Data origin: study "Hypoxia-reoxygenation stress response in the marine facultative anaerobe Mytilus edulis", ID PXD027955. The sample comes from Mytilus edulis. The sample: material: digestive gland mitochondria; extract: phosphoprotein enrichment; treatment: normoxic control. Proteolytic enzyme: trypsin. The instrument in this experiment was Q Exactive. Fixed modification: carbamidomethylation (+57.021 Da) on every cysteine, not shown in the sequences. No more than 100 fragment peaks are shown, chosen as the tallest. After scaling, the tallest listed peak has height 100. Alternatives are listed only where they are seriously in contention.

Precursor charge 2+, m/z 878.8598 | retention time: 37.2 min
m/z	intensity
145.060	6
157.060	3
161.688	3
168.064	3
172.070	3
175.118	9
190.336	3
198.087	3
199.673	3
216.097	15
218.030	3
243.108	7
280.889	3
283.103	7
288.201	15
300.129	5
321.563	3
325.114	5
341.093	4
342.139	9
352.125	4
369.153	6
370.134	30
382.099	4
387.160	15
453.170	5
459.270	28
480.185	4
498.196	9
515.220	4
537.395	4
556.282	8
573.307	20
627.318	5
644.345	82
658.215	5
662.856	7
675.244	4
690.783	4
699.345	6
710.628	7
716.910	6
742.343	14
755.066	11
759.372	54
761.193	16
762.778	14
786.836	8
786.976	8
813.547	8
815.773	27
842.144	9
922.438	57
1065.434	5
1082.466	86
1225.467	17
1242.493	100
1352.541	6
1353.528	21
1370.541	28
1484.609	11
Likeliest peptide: SGAGNQCCYDANGNLR
Match probability: 99%
Formula: C67H105N25O27S2
Precursor error: -0.2 ppm
Intensity explained: 77%
Cleavages seen: 13 of 15
Protein: Uncharacterized protein (MEDL_47722, A0A8S3TN38)
Residues: 493-508
Taxon: Mytilus edulis
Observed mass: 1755.705 Da
Order not shown by the fragments: S1-G2, G13-N14
Matched peaks: 175.118 (y1); 288.201 (y2); 459.270 (y4); 573.307 (y5); 644.345 (y6); 759.372 (y7); 922.438 (y8); 1082.466 (y9); 1242.493 (y10); 1370.541 (y11); 1484.609 (y12); 145.060 (b2); 216.097 (b3); 387.160 (b5); 515.220 (b6); 675.244 (b7); 556.282 (y5-NH3); 627.318 (y6-NH3); 742.343 (y7-NH3); 1065.434 (y9-NH3); 1225.467 (y10-NH3); 1352.541 (y11-H2O); 1353.528 (y11-NH3); 198.087 (b3-H2O); 369.153 (b5-H2O); 370.134 (b5-NH3); 498.196 (b6-NH3); 658.215 (b7-NH3); 172.070 (GN internal); 243.108 (NQ internal); 300.129 (GNQ internal)